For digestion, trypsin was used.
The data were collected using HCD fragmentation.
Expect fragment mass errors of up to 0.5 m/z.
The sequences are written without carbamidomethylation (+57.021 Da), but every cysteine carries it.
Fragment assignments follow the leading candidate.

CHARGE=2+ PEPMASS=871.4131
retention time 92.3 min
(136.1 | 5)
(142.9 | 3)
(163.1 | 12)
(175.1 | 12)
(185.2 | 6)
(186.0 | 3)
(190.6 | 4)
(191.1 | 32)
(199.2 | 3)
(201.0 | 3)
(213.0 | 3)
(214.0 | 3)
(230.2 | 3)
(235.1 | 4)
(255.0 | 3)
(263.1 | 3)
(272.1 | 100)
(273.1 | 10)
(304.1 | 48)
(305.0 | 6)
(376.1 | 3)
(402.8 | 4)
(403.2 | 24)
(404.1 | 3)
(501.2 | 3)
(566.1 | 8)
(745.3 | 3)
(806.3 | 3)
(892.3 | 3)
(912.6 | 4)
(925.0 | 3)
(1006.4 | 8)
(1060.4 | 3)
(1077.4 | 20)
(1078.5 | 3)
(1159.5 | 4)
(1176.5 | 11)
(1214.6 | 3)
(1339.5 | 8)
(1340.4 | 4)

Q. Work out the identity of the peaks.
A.
ion	m/z
y1 +R	175.1
y2 +P	272.1
y4 +ND	501.2
y6 +DE	745.3
y7 +F	892.3
y8 +N	1006.4
y9 +A	1077.4
y10 +V	1176.5
y11 +Y	1339.5
b1 +[+43.0058]-F	191.1
b2 +L	304.1
b3 +V	403.2
b4 +Y	566.1
y2-NH3	255.0
y9-NH3	1060.4
y10-NH3	1159.5
a1	163.1
imm Y	136.1
b3 isotope	404.1
y9 isotope	1078.5
y11 isotope	1340.4

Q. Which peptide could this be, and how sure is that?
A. [+43.0058]-FLVYVANFDENDPR
Est. probability: 0.90

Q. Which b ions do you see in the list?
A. b1, b2, b3 and b4.

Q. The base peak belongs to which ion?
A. The signal at m/z 272.1 is annotated y2: the last 2 residues (PR), charge 1+.

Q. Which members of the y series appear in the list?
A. y1, y2, y4, y6, y7, y8, y9, y10 and y11.